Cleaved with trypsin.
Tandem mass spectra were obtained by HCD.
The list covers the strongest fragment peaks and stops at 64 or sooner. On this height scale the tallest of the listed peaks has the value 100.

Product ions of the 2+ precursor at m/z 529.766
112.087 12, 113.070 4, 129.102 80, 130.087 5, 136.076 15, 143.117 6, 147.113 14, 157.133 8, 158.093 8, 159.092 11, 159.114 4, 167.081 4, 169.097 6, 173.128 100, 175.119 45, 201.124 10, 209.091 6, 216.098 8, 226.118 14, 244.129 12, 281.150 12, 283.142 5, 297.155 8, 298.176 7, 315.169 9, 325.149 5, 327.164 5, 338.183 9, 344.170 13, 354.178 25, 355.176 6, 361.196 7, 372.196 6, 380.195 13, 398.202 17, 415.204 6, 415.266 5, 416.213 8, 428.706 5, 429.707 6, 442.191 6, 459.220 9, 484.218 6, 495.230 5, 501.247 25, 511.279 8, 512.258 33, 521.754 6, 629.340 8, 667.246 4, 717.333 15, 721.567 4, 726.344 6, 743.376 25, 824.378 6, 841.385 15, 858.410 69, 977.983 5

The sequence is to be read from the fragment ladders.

Precursor at m/z 529.766 and 2+, hence neutral mass 1057.517 Da.

Beginning at water plus a proton (19.018), read the y ions from the C-terminus:
y1 175.119: +156.101 = R
y2 338.183: +163.064 = Y
y3 501.247: +163.064 = Y
y4 629.340: +128.093 = K
y5 743.376: +114.036 = N
y6 858.410: +115.034 = D
From the end of the y ladder to the whole peptide (MH+): 200.11 = maybe L/I + S, or T + V; order not shown

Together the steps give <gap 200.11>DNKYYR, with each open stretch written as its mass.

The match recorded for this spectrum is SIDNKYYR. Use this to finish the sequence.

200.11 = SI (calculated 200.116)
The whole peptide comes to 1057.519 Da, against 1057.517 measured.

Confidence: 0.99
Assignments: 175.119: y1, 338.183: y2, 501.247: y3, 629.340: y4, 315.169: y4++, 743.376: y5, 372.196: y5++, 858.410: y6, 429.707: y6++, 201.124: b2, 158.093: y1-NH3, 484.218: y3-NH3, 841.385: y6-NH3, 173.128: a2, 112.087: R-NH3 immonium, 136.076: Y immonium